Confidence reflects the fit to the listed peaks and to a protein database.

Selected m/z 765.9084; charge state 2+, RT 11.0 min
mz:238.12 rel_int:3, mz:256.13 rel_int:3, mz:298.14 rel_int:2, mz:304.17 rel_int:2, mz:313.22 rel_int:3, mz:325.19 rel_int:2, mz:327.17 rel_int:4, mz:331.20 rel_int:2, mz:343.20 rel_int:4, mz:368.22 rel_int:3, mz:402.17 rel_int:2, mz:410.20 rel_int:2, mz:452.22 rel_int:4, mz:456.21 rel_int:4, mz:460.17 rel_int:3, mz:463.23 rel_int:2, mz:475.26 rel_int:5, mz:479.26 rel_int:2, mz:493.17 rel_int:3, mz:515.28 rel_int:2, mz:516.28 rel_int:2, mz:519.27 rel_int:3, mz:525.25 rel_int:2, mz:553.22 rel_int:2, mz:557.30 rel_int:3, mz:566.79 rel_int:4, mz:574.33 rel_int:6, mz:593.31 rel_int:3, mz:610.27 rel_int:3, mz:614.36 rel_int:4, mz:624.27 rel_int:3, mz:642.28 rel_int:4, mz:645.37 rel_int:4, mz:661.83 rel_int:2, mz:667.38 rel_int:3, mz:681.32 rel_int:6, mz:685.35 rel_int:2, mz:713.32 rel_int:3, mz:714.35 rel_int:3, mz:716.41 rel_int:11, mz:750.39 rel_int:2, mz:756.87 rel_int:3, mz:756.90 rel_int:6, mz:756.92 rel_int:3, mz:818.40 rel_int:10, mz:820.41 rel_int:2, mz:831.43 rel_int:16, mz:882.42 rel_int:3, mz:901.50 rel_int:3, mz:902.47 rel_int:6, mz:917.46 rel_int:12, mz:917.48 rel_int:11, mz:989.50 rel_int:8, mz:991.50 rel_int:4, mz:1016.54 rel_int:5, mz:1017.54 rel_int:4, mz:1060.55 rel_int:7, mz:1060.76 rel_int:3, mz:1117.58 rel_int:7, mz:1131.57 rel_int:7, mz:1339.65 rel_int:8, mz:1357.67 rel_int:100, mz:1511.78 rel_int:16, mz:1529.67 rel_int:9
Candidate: VAATATVVSNANTPSK
Confidence: fairly confident
Alternative assignments: nothing close
Modifications: none
Calculated mass: 1529.8049 Da
Cleavages seen: 6 of 15
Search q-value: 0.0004
Measured neutral mass: 1529.802 Da
Residues whose order the peaks leave open: V1-T4, S9-T13, P14-K16
Peak annotations: 331.20 = y3, 818.40 = y8, 917.48 = y9, 1016.54 = y10, 1117.58 = y11, 343.20 = b4, 515.28 = b6, 614.36 = b7, 714.35 = y7-NH3, 325.19 = b4-H2O, 756.90 = precursor-H2O^2
Probable second peptide in the scan: ATPEAASADAAVQTAR, charge 2, m/z 765.38; its peaks: 475.26 = y4, 645.37 = y6, 716.41 = y7, 831.43 = y8, 902.47 = y9, 989.50 = y10, 1060.55 = y11, 1357.67 = y14

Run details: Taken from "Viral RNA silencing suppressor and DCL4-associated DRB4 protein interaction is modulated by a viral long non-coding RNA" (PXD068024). The specimen is from Nicotiana benthamiana. Experimental condition: material: leaf; treatment: TurboID-EYFP-p14 (bait); extract: streptavidin enrichment of biotinylated proteins; dose: 200 µM biotin; time: 40 h post-infiltration plus 6 h biotin; method: timsTOF Pro 2, DDA. Proteins were digested with trypsin.